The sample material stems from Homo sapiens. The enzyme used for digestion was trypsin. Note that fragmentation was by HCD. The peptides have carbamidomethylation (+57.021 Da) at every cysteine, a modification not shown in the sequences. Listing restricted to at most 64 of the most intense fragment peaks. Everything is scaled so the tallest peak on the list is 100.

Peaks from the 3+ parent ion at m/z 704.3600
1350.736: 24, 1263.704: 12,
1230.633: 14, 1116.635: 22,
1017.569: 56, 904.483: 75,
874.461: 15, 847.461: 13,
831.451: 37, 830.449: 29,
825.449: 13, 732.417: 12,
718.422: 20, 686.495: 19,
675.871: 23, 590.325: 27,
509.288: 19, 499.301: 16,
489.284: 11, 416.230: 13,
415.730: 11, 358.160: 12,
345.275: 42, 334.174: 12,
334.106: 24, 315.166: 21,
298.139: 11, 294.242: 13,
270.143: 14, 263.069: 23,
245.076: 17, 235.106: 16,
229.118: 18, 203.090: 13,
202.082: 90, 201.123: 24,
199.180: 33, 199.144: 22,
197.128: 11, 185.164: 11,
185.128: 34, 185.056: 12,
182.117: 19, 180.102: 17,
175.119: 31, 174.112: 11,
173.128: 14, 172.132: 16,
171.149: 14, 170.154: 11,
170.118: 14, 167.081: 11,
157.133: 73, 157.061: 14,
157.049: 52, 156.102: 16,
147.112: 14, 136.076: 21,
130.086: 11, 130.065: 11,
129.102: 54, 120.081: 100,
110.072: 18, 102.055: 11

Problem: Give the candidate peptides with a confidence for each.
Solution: {"SNLM(ox)DAISFVLGEKTSNLR": "90%"}

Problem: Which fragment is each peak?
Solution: 102.055: immonium E, 120.081: immonium F, 157.133: internal-AI-CO, 173.128: internal-IS-CO, 175.119: y1, 185.056: b2-NH3, 185.128: internal-AI, 201.123: internal-IS, 202.082: b2, 235.106: internal-SF, 263.069: internal-M(ox)D, 298.139: b3-NH3, 315.166: b3, 334.106: internal-M(ox)DA, 334.174: internal-SFV, 509.288: y9 2+, 590.325: y5, 675.871: y12 2+, 718.422: y6, 732.417: y13 2+, 825.449: y15 2+, 847.461: y7, 904.483: y8, 1017.569: y9, 1116.635: y10, 1263.704: y11, 1350.736: y12